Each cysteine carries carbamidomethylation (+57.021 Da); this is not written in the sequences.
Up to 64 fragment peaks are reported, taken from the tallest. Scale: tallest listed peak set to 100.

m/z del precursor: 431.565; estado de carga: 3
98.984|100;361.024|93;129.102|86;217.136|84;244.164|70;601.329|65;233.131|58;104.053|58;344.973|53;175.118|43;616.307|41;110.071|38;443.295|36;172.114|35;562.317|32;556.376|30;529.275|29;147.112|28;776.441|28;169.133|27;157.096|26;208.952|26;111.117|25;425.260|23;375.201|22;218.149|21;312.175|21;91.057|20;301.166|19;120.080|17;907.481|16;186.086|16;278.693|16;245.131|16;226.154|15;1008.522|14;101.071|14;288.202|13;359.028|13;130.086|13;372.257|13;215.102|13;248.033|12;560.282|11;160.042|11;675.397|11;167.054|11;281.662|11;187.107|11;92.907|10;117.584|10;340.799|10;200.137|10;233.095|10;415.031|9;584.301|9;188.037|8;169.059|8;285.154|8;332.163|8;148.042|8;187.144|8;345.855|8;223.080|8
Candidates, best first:
1. VGQTMTLHIHR, 99%
Modifications: none | Elemental formula: C55H93N19O15S | Cleavages seen: 9 of 10 | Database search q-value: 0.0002 | Protein match: DUF5666 domain-containing protein (NITMOv2_4586, A0A0K2GJD1) | Protein's organism: Nitrospira moscoviensis
Peak annotations: 101.071 immonium Q | 104.053 immonium M | 110.071 immonium H | 129.102 a2 | 157.096 b2 | 175.118 y1 | 281.662 y4(2+) | 285.154 b3 | 312.175 y2 | 425.260 y3 | 560.282 y9-17(2+) | 562.317 y4 | 675.397 y5 | 776.441 y6 | 907.481 y7 | 1008.522 y8

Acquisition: The biological source of the sample is Nitrospira moscoviensis. Proteolysis: trypsin. The data come from Q Exactive.